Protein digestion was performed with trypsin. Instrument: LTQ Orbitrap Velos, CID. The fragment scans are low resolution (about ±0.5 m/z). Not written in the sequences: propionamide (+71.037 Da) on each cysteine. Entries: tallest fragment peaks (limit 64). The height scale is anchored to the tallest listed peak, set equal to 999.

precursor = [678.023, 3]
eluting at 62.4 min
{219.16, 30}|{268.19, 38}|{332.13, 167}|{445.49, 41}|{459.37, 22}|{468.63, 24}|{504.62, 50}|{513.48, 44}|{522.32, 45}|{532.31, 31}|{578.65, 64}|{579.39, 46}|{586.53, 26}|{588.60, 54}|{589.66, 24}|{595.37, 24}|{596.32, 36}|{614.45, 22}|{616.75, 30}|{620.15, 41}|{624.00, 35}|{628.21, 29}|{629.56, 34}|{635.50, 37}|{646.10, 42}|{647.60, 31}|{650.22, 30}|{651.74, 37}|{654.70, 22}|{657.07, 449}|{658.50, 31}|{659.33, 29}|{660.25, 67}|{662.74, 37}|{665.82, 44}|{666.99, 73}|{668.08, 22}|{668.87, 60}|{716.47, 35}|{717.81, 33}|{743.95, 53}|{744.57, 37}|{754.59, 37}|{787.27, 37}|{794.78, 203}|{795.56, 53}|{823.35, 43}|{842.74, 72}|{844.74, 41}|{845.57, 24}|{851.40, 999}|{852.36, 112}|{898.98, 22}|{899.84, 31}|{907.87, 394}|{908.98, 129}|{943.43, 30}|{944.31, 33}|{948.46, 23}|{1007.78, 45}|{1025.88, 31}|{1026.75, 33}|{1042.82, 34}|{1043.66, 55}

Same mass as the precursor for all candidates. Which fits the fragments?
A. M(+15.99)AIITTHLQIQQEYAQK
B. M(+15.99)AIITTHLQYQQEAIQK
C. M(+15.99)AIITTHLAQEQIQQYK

B.

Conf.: confident, 99%
What each peak is:
mz,ion
459.37,y(4)+
588.60,y(5)+
716.47,y(6)+
844.74,y(7)+
794.78,y(13)++
851.40,y(14)++
907.87,y(15)++
219.16,b(2)+
332.13,b(3)+
445.49,b(4)+
647.60,b(6)+
1025.88,b(9)+
589.66,y(5)+ 13C
845.57,y(7)+ 13C